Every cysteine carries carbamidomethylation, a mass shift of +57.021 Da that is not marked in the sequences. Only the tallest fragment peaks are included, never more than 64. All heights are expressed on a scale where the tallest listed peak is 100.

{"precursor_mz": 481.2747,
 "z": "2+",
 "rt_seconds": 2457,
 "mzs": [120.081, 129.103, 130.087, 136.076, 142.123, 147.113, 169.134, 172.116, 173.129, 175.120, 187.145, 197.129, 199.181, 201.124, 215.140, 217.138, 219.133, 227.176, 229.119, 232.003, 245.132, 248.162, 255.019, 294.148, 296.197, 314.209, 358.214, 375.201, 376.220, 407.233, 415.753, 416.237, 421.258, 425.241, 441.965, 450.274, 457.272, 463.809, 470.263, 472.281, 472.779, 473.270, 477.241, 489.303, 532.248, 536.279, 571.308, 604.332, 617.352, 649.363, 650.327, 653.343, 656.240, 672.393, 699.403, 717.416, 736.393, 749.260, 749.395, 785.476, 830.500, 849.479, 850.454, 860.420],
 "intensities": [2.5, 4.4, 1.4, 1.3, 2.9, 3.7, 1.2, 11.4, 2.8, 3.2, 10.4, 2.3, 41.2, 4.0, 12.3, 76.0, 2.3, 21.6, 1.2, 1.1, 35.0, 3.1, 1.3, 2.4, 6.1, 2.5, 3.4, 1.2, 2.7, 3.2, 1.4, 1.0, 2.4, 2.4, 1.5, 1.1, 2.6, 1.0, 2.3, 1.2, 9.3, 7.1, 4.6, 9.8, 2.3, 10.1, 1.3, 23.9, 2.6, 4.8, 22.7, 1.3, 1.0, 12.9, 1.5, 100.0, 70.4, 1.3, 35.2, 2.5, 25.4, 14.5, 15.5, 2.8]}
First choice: MLLDLQTK
Certainty: 0.99
Other candidates: none
Mods: none
Molecular formula: C42H76N10O13S
Backbone bonds with an ion: 7 of 7
From protein: Hyaluronan mediated motility receptor (HMMR, O75330)
Position in protein: 511-518
Organism: Homo sapiens
Observed mass: 960.535 Da
Order taken from the database: none
Peak identities: [(147.11, "y1"), (248.16, "y2"), (376.22, "y3"), (489.30, "y4"), (604.33, "y5"), (717.42, "y6"), (830.50, "y7"), (415.75, "y7²⁺"), (245.13, "b2"), (358.21, "b3"), (129.10, "y1-H2O"), (130.09, "y1-NH3"), (472.28, "y4-NH3"), (699.40, "y6-H2O"), (217.14, "a2"), (199.18, "internal LL-CO"), (201.12, "internal LD-CO"), (227.18, "internal LL"), (229.12, "internal LD"), (470.26, "internal LDLQ")]

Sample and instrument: The biological material was derived from Homo sapiens. Proteolysis was carried out with trypsin. Tandem mass spectra were obtained by HCD.